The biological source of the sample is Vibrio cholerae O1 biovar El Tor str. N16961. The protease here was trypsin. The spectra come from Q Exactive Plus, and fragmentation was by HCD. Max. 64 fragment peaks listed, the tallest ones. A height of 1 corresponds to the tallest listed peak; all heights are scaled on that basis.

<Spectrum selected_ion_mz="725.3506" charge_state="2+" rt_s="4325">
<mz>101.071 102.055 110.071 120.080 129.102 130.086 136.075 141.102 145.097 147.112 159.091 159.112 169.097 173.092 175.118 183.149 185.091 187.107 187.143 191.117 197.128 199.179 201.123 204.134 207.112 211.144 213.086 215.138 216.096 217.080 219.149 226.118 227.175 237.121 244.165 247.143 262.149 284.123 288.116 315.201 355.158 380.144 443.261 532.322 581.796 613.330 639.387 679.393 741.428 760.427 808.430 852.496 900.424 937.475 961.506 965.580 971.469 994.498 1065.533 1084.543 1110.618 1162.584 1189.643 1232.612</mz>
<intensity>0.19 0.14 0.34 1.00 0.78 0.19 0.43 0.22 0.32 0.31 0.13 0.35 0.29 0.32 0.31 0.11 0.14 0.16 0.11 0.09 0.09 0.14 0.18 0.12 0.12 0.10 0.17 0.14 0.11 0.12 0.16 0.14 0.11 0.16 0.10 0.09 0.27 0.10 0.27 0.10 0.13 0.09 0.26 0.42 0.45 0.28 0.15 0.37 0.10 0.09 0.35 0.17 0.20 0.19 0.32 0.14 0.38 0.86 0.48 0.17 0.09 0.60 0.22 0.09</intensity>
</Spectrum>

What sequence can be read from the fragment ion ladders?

The precursor, m/z 725.3506 with charge state 2+, has neutral mass 1448.687 Da.

y-ion series, C-terminus onward, starting at 19.018 (water plus a proton):
y1 175.118: +156.100 = R
y? 532.322: +357.204 = a stretch that the mass alone does not identify
y? 679.393: +147.071 = F
y? 808.430: +129.037 = E
y? 937.475: +129.045 = E
y? 994.498: +57.023 = G
y? 1065.533: +71.035 = A
y? 1162.584: +97.051 = P
End of the y ladder to MH+: 287.11 = tentatively T + W, order unknown

Series: b; read from: N-terminus; start: a proton (1.007):
b2 173.092: +172.085 = tentatively A + T, order unknown
b3 288.116: +115.024 = D

These steps get as far as <172.085>DPAGEEF<357.204>R, leaving the gaps open.

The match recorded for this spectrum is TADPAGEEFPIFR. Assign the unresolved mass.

- TA: calculated 172.085, observed 172.085
- PIF: calculated 357.205, observed 357.204
The peptide's calculated mass is 1448.694 Da.

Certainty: 0.99
Annotated peaks: 102.055 imm(E) | 120.080 imm(F) | 145.097 a2+ | 173.092 b2+ | 175.118 y1+ | 226.118 internal PAG | 284.123 internal ADP | 288.116 b3+ | 355.158 internal ADPA | 532.322 y4+ | 581.796 y10++ | 679.393 y5+ | 808.430 y6+ | 937.475 y7+ | 994.498 y8+ | 1065.533 y9+ | 1162.584 y10+